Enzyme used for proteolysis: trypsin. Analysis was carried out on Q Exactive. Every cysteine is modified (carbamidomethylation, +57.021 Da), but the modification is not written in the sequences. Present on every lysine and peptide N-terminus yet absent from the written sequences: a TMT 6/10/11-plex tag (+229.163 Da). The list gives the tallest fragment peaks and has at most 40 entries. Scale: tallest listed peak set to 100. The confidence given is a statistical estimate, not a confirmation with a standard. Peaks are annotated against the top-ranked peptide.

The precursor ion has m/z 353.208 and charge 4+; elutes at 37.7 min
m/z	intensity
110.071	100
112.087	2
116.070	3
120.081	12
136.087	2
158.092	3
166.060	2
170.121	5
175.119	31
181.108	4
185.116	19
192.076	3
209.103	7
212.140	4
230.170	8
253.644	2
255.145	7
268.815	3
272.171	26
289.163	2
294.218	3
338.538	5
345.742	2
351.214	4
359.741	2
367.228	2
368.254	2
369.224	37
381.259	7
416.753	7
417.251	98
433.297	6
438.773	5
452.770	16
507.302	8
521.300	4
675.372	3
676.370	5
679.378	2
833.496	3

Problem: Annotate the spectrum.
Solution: {"immonium H": 110.07, "immonium R-NH3": 112.09, "y(1)-NH3": 158.09, "y(1)": 175.12, "AH-CO internal": 181.11, "y(3)^2": 185.12, "AH internal": 209.10, "tag ion": 230.17, "y(4)^2": 253.64, "y(2)-NH3": 255.15, "y(2)": 272.17, "y(5)^2": 289.16, "b(1)^2": 294.22, "y(3)-H2O": 351.21, "b(2)^2": 359.74, "y(3)": 369.22, "b(3)^2": 417.25, "b(4)^2": 452.77, "b(5)^2": 521.30, "b(3)": 833.50}

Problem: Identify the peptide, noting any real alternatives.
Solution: KMDAHPPR
Posterior probability: 99%
Lower-ranked matches: -